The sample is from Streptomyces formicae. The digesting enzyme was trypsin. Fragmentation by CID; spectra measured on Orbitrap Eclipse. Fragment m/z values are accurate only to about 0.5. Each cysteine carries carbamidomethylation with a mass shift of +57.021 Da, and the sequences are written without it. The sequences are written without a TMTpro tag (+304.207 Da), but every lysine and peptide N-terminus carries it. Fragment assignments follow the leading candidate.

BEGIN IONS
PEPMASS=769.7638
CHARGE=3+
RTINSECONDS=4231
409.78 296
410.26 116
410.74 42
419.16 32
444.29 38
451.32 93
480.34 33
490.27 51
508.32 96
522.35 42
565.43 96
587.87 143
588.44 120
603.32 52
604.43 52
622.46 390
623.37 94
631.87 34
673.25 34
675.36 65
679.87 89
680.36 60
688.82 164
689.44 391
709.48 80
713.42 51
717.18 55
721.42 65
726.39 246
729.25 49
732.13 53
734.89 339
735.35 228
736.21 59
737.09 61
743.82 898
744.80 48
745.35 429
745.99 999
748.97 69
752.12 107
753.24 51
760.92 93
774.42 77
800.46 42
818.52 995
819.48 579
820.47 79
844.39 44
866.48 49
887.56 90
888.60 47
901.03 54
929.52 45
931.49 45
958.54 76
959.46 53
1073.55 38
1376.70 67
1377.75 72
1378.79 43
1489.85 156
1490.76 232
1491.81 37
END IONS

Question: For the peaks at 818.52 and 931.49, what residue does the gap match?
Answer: The step is 112.97; leucine or isoleucine (L/I) has residue mass 113.08 and matches it.

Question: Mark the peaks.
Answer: y1 451.32, y2 508.32, y3 565.43, y4 622.46, y5 721.42, y6 818.52, y6^2 409.78, y7 931.49, b2 419.16, b7 774.42, b8 887.56, b9 958.54, b10 1073.55, b11^2 587.87, b13 1376.70, b13^2 688.82, b14 1489.85, b14^2 745.35, b13-18^2 679.87, y4 M+1 623.37, y6 M+1 819.48, b8 M+1 888.60, b9 M+1 959.46, b13 M+1 1377.75

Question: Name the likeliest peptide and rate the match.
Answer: GGAGGAVLADTSDIPVGGGK
How sure: almost certain
Competing matches: none found

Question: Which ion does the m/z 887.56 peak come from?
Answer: The annotation at m/z 887.56 is b8, which stands for the first 8 residues (GGAGGAVL), charge 1+.

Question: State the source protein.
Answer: Cytochrome bc1 complex Rieske iron-sulfur subunit (KY5_1084, A0A291Q3C0), residues 64 to 83.